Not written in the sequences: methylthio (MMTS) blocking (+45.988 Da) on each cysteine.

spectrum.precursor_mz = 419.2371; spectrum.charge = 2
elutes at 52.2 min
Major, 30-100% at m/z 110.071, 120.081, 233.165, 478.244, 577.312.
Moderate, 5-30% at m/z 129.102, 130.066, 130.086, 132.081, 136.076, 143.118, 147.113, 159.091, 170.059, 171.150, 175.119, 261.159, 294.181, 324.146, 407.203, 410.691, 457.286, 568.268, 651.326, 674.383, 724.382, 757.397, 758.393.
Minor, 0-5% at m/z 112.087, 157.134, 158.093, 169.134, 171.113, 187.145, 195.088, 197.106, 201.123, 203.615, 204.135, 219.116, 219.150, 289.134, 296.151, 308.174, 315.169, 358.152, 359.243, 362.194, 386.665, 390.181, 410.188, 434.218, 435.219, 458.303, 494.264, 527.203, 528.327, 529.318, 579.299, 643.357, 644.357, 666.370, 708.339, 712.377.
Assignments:
y1 +R 175.119
y3 +TM 407.203
y4 +A 478.244
y5 +V 577.312
y6 +F 724.382
b2 +LF 261.159
y1-NH3 158.093
y2-NH3 289.134
y3-NH3 390.181
a2 233.165
int VA-CO 143.118
int VA 171.113
Imm-R-NH3 112.087
Imm-F 120.081
Peptide call: LFVATMR
Probability correct: 98%
Monoisotopic mass: 836.4578 Da
Explained intensity: 52%
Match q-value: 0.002
Protein match: Cytochrome P450 2B3 (Cyp2b3, P13107)
Protein positions: 127-133
Precursor neutral mass: 836.460 Da
Residues the ladder does not order: T5-M6

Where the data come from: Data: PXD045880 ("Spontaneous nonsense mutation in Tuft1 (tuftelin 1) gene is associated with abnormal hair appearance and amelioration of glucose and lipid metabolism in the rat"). Sample source (organism): Rattus norvegicus. Sample details: strain: BXH6 recombinant inbred; material: liver; genotype: Tuft1 nonsense mutant. Proteins were digested with trypsin. Measured on Orbitrap Exploris 480 (HCD).